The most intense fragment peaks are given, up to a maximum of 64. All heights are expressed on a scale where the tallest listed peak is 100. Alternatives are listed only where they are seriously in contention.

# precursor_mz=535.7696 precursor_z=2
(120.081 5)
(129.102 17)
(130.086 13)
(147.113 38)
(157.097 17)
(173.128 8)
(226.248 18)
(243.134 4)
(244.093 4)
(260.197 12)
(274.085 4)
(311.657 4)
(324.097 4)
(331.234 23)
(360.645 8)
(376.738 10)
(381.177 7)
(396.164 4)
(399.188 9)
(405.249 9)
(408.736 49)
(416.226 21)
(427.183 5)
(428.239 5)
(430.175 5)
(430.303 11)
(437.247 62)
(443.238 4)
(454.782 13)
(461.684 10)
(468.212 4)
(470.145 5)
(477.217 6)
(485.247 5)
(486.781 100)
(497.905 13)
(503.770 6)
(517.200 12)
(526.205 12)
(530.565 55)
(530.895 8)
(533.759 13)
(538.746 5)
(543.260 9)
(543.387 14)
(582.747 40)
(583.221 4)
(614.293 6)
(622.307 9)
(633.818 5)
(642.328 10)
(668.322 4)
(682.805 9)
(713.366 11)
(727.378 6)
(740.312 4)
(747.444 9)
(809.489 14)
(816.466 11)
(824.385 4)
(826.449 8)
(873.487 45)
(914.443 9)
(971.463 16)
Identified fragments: y1 (147.113), y2 (260.197), y3 (331.234), y4 (430.303), y5 (543.387), y7 (747.444), y8 (914.443), y9 (971.463), b2 (157.097), b3 (324.097), b7 (740.312), y1-NH3 (130.086), y8-H3PO4 (816.466), y8-H3PO4^2+ (408.736), y9-H3PO4 (873.487), y9-H3PO4^2+ (437.247), b5-H3PO4 (430.175), b6-H3PO4 (543.260), b7-H3PO4 (642.328), b8-H3PO4 (713.366), b9-H3PO4 (826.449), a2 (129.102), p-H3PO4^2+ (486.781), p-CH4SO^2+ (503.770)
Best hit: VGS[Phospho]GM[Oxidation]IVAIK - confident, 99%
Mods: phosphorylation on S3 and oxidation on M5; Chemical formula: C43H80N11O16PS; Calculated monoisotopic mass: 1069.5243 Da; Bond coverage: 8 of 9; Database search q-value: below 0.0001; Measured neutral mass: 1069.525 Da; Residues the ladder does not order: G4-M5

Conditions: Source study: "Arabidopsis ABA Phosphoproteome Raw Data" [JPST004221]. The origin of the sample is Arabidopsis thaliana. The study tracks how the Arabidopsis phosphoproteome responds to abscisic acid over time in shoots and roots. Two-week-old wild-type Col-0 seedlings were treated with 50 µM ABA for 0, 15, 30 and 90 min, with three independent biological replicates per condition. Recorded for this sample: strain: Col-0; genotype: wild type; material: shoot; treatment: abscisic acid (ABA); dose: 50 µM; time: 90 min; extract: phosphopeptide enrichment (HAMMOC). The digestion used trypsin. Instrument used: Q Exactive. Fragmentation used: HCD.